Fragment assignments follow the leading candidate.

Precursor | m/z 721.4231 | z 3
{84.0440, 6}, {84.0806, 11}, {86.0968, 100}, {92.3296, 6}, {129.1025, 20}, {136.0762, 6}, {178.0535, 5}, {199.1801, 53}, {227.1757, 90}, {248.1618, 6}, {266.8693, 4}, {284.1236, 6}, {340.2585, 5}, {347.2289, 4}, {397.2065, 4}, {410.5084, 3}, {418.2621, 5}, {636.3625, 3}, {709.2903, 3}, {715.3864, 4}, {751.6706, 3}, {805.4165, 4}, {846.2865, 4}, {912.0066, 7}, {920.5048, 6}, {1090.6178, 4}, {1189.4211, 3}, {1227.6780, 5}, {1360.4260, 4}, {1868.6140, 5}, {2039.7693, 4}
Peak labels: 248.1618 is y2; 347.2289 is y3; 418.2621 is y4; 920.5048 is y9; 1090.6178 is y11; 1227.6780 is y12; 912.0066 is y18^2; 227.1757 is b2; 340.2585 is b3; 129.1025 is y1-18; 199.1801 is a2; 284.1236 is internal PGE; 397.2065 is internal LPGE; 84.0440 is imm E-18; 84.0806 is imm K-17; 86.0968 is imm L/I
Candidate: LLLPGELAKHAVSEGTKAVTK [highly likely]
Theoretical neutral mass: 2161.2471 Da
Intensity explained: 84%
Stretches of unproven order: P4-K9, A11-V12, S13-K17, T20-K21

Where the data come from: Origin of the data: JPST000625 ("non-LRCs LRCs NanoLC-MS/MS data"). The material is from Mus musculus. Conditions of this sample: material: neural progenitor cells (CD133+CD24–), lateral ganglionic eminence; genotype: Tet-on H2B-GFP transgenic; treatment: doxycycline pulse at E9.5; time: embryonic day 17.5. Digest: trypsin. Acquisition instrument: Q Exactive.